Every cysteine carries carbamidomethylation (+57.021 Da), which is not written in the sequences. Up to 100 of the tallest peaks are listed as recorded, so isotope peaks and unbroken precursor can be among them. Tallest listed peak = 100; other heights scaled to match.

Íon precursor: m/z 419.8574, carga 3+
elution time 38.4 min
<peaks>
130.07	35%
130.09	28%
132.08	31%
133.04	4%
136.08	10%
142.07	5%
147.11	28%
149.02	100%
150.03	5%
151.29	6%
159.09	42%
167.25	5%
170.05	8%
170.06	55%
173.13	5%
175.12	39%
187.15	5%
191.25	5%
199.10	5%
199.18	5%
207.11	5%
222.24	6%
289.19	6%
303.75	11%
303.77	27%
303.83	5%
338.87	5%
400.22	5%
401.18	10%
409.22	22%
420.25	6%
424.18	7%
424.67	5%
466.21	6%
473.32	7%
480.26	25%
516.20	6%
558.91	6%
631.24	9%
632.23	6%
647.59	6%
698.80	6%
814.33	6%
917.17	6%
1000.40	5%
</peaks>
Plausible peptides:
* REN[+0.9840]DDFASFR	secure
Mods: deamidation on N3
Elemental formula: C53H76N16O20
Matched intensity: 18%
Backbone bonds with an ion: 6 of 9
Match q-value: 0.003
Source protein: Histidine-rich glycoprotein (hrg, A0A915VF08)
Organism: Equus caballus
Neutral mass: 1256.550 Da
Identified fragments: {"175.12": "y1+", "409.22": "y3+", "480.26": "y4+", "401.18": "b3+", "516.20": "b4+", "631.24": "b5+", "632.23": "b5+ isotope"}

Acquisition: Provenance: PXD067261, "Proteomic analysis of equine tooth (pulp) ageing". The biological material was derived from Equus caballus. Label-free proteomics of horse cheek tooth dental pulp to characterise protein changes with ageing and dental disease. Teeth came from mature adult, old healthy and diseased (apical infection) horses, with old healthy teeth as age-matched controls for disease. The digesting enzyme was trypsin. Spectra were acquired on Q Exactive HF.